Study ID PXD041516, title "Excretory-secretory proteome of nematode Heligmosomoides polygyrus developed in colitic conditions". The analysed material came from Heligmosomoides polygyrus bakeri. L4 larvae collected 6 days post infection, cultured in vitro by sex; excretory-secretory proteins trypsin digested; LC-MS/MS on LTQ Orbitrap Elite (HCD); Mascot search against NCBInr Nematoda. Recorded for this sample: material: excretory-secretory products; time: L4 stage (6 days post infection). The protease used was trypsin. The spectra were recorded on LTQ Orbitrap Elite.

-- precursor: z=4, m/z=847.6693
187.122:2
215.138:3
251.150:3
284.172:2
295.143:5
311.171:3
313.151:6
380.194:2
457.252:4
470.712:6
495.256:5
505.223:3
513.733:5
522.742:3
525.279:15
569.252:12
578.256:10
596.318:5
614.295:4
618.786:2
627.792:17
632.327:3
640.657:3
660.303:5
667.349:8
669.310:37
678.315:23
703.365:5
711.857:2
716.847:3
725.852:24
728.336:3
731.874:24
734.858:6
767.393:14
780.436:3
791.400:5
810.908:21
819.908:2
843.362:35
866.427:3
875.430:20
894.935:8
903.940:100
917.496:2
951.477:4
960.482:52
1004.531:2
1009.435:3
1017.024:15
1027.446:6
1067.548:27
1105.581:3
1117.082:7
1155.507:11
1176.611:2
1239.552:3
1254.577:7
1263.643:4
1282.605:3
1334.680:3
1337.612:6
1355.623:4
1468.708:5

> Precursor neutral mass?
Neutral mass: 3386.648 Da; formula: (m/z − 1.00728) × 4.

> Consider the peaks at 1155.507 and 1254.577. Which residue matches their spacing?
Gap 99.070: valine (V), residue mass 99.068.

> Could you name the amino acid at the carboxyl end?
Lysine, symbol K.

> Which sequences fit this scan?
* HIESFGGDPSQVTLIGESAGAASATSHLAAPGSHK, 99%

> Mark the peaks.
- y2, 284.172
- y5, 525.279
- y6, 596.318
- y7, 667.349
- y8, 780.436
- y9, 917.496
- y10, 1004.531
- y11, 1105.581
- y12, 1176.611
- y13, 1263.643
- y13++, 632.327
- y14, 1334.680
- y15++, 703.365
- y16++, 731.874
- y17++, 767.393
- y18++, 810.908
- y19++, 875.430
- y20++, 903.940
- y21++, 960.482
- y21+++, 640.657
- y22++, 1017.024
- y23++, 1067.548
- y24++, 1117.082
- b2, 251.150
- b3, 380.194
- b5, 614.295
- b7, 728.336
- b8, 843.362
- b9++, 470.712
- b10, 1027.446
- b11, 1155.507
- b11++, 578.256
- b12, 1254.577
- b12++, 627.792
- b13, 1355.623
- b13++, 678.315
- b14, 1468.708
- b14++, 734.858
- b15++, 791.400
- b16++, 819.908
- y19-H2O++, 866.427
- y20-H2O++, 894.935
- y21-H2O++, 951.477
- b10-H2O, 1009.435
- b10-H2O++, 505.223
- b11-H2O++, 569.252
- b12-H2O++, 618.786
- b13-H2O, 1337.612
- b13-H2O++, 669.310
- b14-H2O++, 725.852
- internal TL, 215.138
- internal PSQ-H2O, 295.143
- internal PSQ, 313.151